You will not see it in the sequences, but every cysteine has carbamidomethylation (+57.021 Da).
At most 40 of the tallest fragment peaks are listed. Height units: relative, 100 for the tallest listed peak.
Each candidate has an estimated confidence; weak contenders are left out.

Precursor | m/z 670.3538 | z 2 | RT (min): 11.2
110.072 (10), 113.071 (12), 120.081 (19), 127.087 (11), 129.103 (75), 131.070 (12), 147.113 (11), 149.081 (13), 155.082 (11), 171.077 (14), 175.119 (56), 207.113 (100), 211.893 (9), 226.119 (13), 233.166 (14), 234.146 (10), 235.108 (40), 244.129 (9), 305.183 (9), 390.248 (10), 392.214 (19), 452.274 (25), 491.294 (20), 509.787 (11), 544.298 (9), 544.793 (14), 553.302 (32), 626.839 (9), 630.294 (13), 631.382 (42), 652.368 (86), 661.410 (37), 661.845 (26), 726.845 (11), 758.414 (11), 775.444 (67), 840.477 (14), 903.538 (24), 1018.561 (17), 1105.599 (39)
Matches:
  SFSDKNGLTSKR [99%]
Modifications: none
Chemical formula: C56H94N18O20
Error: +2.9 ppm
Organism: Homo sapiens
Neutral mass: 1338.693 Da
Order taken from the database: N6-L8, S10-K11
Matched peaks:
ion	m/z
immonium F	120.081
y1+	175.119
a2+	207.113
b2+	235.108
internal-DK	244.129
y3+	390.248
y8++	452.274
y4+	491.294
y9++	509.787
y10-H2O++	544.298
y10-NH3++	544.793
y10++	553.302
y11++	626.839
precursor-NH3++	661.845
y7-NH3+	758.414
y7+	775.444
y8+	903.538
y9+	1018.561
y10+	1105.599

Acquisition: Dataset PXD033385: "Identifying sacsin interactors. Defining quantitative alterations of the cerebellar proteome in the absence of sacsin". Organisms in this study: Homo sapiens and Mus musculus. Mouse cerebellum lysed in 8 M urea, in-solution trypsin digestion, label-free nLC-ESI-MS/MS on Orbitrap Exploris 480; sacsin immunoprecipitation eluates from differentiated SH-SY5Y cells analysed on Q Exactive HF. Digested with trypsin. MS2 fragmentation method: HCD.